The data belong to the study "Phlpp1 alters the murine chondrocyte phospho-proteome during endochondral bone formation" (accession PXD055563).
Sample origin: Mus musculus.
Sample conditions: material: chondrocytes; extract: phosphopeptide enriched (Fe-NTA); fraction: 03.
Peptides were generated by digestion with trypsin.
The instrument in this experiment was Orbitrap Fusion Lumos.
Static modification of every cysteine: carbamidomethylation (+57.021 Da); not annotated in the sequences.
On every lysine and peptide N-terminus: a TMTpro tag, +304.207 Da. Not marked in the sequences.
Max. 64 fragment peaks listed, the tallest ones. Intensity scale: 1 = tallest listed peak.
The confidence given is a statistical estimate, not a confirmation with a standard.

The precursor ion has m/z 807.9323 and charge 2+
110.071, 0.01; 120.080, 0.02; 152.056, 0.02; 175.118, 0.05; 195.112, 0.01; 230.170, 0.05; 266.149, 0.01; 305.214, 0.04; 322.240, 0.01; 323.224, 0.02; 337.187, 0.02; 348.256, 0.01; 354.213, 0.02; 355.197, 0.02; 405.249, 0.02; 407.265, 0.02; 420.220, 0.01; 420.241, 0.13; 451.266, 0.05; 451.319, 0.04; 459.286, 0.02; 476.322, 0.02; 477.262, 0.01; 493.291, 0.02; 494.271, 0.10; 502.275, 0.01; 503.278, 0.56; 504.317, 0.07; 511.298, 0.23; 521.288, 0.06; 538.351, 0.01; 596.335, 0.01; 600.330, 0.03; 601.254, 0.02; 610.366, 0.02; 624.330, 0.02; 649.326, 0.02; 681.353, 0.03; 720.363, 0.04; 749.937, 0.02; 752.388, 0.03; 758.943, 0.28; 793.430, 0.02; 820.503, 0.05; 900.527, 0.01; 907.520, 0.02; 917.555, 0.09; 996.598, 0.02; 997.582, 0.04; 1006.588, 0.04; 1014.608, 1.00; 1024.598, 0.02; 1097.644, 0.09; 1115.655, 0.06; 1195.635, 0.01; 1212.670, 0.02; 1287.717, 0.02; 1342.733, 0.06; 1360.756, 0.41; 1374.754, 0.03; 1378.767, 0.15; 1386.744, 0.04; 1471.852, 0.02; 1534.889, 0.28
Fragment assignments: 175.118 (y1) | 511.298 (y5) | 610.366 (y6) | 820.503 (y8) | 917.555 (y9) | 459.286 (y9++) | 1014.608 (y10) | 420.241 (b1) | 601.254 (b2) | 494.271 (y5-NH3) | 900.527 (y9-NH3) | 997.582 (y10-NH3) | 1097.644 (y11-H3PO4) | 503.278 (b2-H3PO4) | 600.330 (b3-H3PO4) | 907.520 (b6-H3PO4) | 1006.588 (b7-H3PO4) | 758.943 (precursor-H3PO4++) | 195.112 (internal PP) | 266.149 (internal PPA) | 337.187 (internal PPAA) | 405.249 (internal PPPL) | 407.265 (internal PPLV) | 504.317 (internal PPPLV) | 305.214 (tag ion)
Proposed peptide: DT[Phospho]PPPLVPPAAR
How sure: 0.99
Close rivals: nothing close
Modifications: phosphorylation on T2; Theoretical neutral mass: 1613.8503 Da; Precursor mass error: -0.2 ppm; Intensity explained: 63%; Bond coverage: 7 of 11; Precursor neutral mass: 1613.850 Da; Residues the ladder does not order: P5-L6, P8-A11